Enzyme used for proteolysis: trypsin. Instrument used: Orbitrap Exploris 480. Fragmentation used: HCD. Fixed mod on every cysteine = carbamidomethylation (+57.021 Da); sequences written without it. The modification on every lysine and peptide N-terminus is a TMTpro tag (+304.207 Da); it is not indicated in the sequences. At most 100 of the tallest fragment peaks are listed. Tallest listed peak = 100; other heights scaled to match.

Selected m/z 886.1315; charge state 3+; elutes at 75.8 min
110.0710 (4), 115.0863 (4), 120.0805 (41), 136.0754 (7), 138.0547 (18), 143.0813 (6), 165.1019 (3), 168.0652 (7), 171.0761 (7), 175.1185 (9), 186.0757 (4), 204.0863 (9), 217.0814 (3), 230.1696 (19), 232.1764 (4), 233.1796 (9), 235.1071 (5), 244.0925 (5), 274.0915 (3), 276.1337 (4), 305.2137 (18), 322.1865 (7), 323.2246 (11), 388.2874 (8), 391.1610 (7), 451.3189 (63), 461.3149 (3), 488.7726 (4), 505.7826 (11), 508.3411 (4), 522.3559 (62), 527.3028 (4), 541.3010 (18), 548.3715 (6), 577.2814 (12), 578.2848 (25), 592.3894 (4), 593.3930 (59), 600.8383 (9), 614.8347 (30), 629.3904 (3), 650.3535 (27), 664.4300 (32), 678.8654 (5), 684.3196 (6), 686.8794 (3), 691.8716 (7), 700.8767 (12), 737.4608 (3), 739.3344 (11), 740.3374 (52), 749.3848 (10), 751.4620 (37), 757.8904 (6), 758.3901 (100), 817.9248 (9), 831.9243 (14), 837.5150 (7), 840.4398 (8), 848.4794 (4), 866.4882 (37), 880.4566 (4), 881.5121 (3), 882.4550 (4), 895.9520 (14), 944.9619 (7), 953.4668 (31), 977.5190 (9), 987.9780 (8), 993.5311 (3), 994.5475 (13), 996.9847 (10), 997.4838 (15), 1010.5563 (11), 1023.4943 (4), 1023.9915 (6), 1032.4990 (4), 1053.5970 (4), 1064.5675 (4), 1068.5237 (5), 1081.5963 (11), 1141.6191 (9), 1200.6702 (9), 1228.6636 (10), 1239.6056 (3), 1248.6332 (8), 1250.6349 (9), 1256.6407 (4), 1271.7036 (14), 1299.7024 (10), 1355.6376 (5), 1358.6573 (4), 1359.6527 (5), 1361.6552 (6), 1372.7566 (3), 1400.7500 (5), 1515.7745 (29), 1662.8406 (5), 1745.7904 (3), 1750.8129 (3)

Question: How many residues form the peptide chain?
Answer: Residues: 19.

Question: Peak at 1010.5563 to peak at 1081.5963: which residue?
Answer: A gap of 71.0400 fits alanine (A), residue mass 71.0371.

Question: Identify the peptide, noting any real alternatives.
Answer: RLYGSEAFATDFQDSAAAK - firm

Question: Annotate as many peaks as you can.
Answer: internal AA-CO = 115.0863 | immonium F = 120.0805 | immonium Y = 136.0754 | internal AA = 143.0813 | internal SE = 217.0814 | internal QD = 244.0925 | internal FQ = 276.1337 | cleaved tag = 305.2137 | internal DFQ = 391.1610 | y1 = 451.3189 | b1 = 461.3149 | y7-H2O 2+ = 488.7726 | b6 2+ = 505.7826 | y2 = 522.3559 | b7 2+ = 541.3010 | y3 = 593.3930 | b8 2+ = 614.8347 | b9 2+ = 650.3535 | y4 = 664.4300 | b10-H2O 2+ = 691.8716 | b10 2+ = 700.8767 | b3 = 737.4608 | b11-H2O 2+ = 749.3848 | y5 = 751.4620 | b11 2+ = 758.3901 | b12 2+ = 831.9243 | y6-H2O = 848.4794 | y6 = 866.4882 | precursor-NH3 3+ = 880.4566 | b5 = 881.5121 | b13 2+ = 895.9520 | b14-NH3 2+ = 944.9619 | b14 2+ = 953.4668 | y7-NH3 = 977.5190 | b15-H2O 2+ = 987.9780 | b6-NH3 = 993.5311 | y7 = 994.5475 | b15 2+ = 996.9847 | b15 2+ iso1 = 997.4838 | b6 = 1010.5563 | b16-H2O 2+ = 1023.4943 | b16-NH3 2+ = 1023.9915 | b16 2+ = 1032.4990 | a7 = 1053.5970 | b7-NH3 = 1064.5675 | b7 = 1081.5963 | y8 = 1141.6191 | a8 = 1200.6702 | b8 = 1228.6636 | y9-NH3 = 1239.6056 | y9 = 1256.6407 | a9 = 1271.7036 | b9 = 1299.7024 | a10 = 1372.7566 | b10 = 1400.7500 | b11 = 1515.7745 | b12 = 1662.8406